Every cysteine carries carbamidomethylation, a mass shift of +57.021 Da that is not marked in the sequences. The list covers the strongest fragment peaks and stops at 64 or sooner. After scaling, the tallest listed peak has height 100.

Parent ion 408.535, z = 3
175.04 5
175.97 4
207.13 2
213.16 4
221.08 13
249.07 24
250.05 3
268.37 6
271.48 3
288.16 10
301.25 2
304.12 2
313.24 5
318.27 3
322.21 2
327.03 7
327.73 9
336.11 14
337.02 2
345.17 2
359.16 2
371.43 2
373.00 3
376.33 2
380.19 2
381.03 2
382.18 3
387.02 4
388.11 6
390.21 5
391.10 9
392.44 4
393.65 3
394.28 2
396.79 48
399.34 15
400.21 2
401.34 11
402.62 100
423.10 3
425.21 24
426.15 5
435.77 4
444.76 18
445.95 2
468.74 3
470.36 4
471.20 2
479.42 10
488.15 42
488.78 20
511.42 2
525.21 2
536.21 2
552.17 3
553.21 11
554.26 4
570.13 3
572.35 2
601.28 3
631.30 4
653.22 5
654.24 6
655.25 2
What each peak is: 175.04 -> y1 +R; 288.16 -> y2 +L; 425.21 -> y3 +H; 553.21 -> y4 +Q; 401.34 -> y6++ +FT; 444.76 -> y7++ +S; 488.15 -> y8++ +S; 249.07 -> b2 +(-17.03)-QH; 423.10 -> b4 +SS; 570.13 -> b5 +F; 468.74 -> b8++ +TQH; 479.42 -> y8-H2O++; 391.10 -> b7-H2O++; 221.08 -> a2; 336.11 -> b3 or b6++; 402.62 -> p-H2O+++; 426.15 -> y3 13C; 554.26 -> y4 13C
Best match: (-17.03)-QHSSFTQHLR (high)
Modifications: cyclisation to pyroglutamate on the N-terminus
Formula: C53H78N18O16
Theoretical neutral mass: 1222.5843 Da
Share of listed intensity explained: 58%
Residues whose order the peaks leave open: Q1-H2

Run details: Recorded for this sample: run type: standard; material: synthetic tryptic peptide pool. The spectra come from Orbitrap Fusion ETD, and fragmentation was by CID. MS2 resolution: low (0.5 m/z tolerance). Sample: chemically synthesised peptides.